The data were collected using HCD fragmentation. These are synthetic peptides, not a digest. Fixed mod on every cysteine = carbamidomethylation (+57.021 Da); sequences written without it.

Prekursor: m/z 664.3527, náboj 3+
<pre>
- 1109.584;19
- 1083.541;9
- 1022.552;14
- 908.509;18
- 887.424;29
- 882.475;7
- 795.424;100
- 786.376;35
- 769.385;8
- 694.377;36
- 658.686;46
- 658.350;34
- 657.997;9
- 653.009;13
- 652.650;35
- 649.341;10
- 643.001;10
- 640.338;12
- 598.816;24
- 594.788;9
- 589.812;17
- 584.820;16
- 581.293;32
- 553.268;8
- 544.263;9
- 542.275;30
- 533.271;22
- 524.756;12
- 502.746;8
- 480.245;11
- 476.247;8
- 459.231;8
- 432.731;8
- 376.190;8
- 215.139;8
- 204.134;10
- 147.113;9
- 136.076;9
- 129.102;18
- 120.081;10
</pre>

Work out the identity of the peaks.
120.081 imm(F), 129.102 y1-18, 147.113 y1, 204.134 y2, 215.139 internal TI, 376.190 b7-18(2+), 432.731 b8-18(2+), 476.247 b9-18(2+), 480.245 y4, 533.271 b10-18(2+), 542.275 b10(2+), 581.293 y5, 589.812 b11-18(2+), 598.816 b11(2+), 640.338 b12-18(2+), 649.341 b12(2+), 658.350 prec-18(3+), 658.686 prec-18(3+)+i, 694.377 y6, 769.385 b7, 795.424 y7, 882.475 b8, 908.509 y8, 1022.552 y9, 1083.541 b10, 1109.584 y10

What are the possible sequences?
ESSKHVTISNITLTFEGK [near certain, 99%]

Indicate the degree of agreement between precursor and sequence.
The m/z should be 664.3530 in theory, so the error is -0.4 ppm.

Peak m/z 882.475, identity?
At m/z 882.475 the ion is b8, which denotes the first 8 residues (ESSKHVTI), charge 1+.

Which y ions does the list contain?
y1, y2, y4, y5, y6, y7, y8, y9 and y10.

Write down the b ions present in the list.
b7, b8, b10, b11 and b12.